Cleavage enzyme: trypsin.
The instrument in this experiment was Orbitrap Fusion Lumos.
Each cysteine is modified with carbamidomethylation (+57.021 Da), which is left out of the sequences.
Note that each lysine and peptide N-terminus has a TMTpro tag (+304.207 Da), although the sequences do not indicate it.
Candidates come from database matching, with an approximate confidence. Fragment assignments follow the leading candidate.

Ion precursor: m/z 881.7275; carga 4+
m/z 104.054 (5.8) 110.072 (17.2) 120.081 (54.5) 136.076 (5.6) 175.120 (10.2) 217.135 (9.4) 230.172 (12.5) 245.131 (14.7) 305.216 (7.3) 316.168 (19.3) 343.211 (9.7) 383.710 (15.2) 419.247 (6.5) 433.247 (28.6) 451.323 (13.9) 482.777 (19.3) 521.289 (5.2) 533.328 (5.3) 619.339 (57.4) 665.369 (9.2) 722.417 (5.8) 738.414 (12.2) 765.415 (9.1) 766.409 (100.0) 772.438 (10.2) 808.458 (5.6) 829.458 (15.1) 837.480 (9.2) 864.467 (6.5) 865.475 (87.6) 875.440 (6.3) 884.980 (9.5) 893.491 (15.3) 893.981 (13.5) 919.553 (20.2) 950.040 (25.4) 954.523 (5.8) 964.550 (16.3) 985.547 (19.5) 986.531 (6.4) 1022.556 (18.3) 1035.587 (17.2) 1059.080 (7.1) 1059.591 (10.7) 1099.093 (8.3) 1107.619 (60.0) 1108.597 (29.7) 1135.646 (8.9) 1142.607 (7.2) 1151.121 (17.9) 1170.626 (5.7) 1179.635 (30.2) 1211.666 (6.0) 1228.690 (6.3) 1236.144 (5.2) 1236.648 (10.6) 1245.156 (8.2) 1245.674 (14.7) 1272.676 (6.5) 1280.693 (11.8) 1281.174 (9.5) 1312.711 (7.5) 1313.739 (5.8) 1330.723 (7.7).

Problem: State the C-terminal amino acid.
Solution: R (arginine).

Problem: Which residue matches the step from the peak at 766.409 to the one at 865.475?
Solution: It works out to 99.066, which fits valine (V) (residue mass 99.068).

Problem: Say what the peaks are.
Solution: {"y1 +R": 175.120, "y3 +PA": 343.211, "y12": 1228.690, "y13(2+) +T": 665.369, "y15(2+) +TI": 772.438, "y16(2+) +N": 829.458, "y17(2+) +Q": 893.491, "y18(2+) +L": 950.040, "y19(2+) +A": 985.547, "y20(2+) +F": 1059.080, "y21(2+) +P": 1107.619, "y22(2+) +S": 1151.121, "y23(2+) +G": 1179.635, "y24(2+) +M": 1245.156, "y25(2+) +A": 1280.693, "b3 +QGE": 619.339, "b4 +F": 766.409, "b5 +V": 865.475, "b6 +V": 964.550, "b7 +A": 1035.587, "y9-NH3": 954.523, "y12-NH3": 1211.666, "y13-NH3": 1312.711, "y17-NH3(2+)": 884.980, "y21-NH3(2+)": 1099.093, "y22-NH3(2+)": 1142.607, "y23-H2O(2+)": 1170.626, "y24-H2O(2+)": 1236.144, "y24-NH3(2+)": 1236.648, "a4": 738.414, "a5": 837.480, "internal PF-CO": 217.135, "internal PF": 245.131, "internal PFA": 316.168, "imm. M": 104.054, "imm. F": 120.081, "whole tag": 305.216, "y20(2+) isotope": 1059.591}

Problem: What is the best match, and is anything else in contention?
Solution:
- QGEFVVAMGSPFALQNTITSGIVSSAQRPAR: 0.99